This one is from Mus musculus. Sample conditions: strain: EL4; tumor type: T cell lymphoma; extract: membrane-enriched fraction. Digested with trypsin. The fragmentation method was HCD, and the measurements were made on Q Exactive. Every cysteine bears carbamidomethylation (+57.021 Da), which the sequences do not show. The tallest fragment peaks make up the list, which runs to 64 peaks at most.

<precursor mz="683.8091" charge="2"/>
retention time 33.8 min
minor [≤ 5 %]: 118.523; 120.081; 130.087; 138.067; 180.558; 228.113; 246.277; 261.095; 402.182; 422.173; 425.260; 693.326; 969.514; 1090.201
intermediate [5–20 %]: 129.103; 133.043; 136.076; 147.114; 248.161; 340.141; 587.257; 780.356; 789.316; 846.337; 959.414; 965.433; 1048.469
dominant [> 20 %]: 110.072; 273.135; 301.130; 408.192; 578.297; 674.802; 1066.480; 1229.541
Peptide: HYTNASDGLCTK
Match probability: 99%
Mods: only the fixed ones; Formula: C56H87N17O21S; Calculated mass: 1365.5983 Da; Precursor mass error: +3.9 ppm; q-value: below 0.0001; Protein: Proto-oncogene tyrosine-protein kinase LCK (Lck, P06240); Observed mass: 1365.604 Da
Assigned peaks: 110.072 -> Imm-H; 301.130 -> b2+; 273.135 -> a2+; 1066.480 -> y10+; 674.802 -> parent-H2O++; 578.297 -> y5+; 1229.541 -> y11+; 408.192 -> y3+; 248.161 -> y2+; 780.356 -> y7+; 147.114 -> y1+; 129.103 -> y1-H2O+; 136.076 -> Imm-Y; 965.433 -> y9+; 789.316 -> b7+; 1048.469 -> y10-H2O+; 133.043 -> Imm-C(cam); 959.414 -> b9+; 846.337 -> b8+; 587.257 -> b5+; 130.087 -> y1-NH3+; 693.326 -> y6+; 402.182 -> b3+